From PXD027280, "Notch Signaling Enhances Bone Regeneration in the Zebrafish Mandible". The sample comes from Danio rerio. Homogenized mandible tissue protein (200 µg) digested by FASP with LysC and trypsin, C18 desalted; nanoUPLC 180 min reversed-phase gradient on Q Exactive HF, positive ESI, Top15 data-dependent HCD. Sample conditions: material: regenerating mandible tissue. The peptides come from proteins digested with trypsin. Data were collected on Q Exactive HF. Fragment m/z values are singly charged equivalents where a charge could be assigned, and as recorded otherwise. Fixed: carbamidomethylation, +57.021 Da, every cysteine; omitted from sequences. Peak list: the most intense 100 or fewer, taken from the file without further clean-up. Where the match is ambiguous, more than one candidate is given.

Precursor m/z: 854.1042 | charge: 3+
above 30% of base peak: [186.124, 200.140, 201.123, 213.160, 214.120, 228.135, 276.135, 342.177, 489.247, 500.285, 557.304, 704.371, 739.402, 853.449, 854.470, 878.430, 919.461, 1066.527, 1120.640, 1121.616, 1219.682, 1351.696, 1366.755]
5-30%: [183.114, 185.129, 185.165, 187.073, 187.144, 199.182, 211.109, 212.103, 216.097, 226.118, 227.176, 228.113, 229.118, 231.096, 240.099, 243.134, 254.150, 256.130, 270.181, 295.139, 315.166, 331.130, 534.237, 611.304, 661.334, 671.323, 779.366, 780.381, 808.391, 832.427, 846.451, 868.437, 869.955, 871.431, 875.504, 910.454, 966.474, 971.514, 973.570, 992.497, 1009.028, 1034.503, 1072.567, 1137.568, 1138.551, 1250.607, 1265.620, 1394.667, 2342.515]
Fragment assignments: {"500.285": "y4", "557.304": "y5 +G", "704.371": "y6 +F", "832.427": "y7 +Q", "919.461": "y8 +S", "1066.527": "y9 +F", "1137.568": "y10 +A", "1265.620": "y11 +Q", "1394.667": "y12 +E", "228.135": "b2 +NL", "315.166": "b3 +S", "211.109": "b2-NH3", "200.140": "a2", "254.150": "internal GPV"}
Peptide matches: {"NLSPVVSNELLEQAFSQFGPVER": "very strong, 99%"}
PTMs: none | Chemical formula: C114H178N30O37 | Monoisotopic mass: 2559.2969 Da | Mass error: -2.4 ppm | Explained intensity: 30% | From protein: Paraspeckle component 1 (pspc1, Q1JPY8) | Position in protein: 156-178 | Neutral mass: 2559.291 Da | Order not shown by the fragments: N1-L2, P4-L11, P20-R23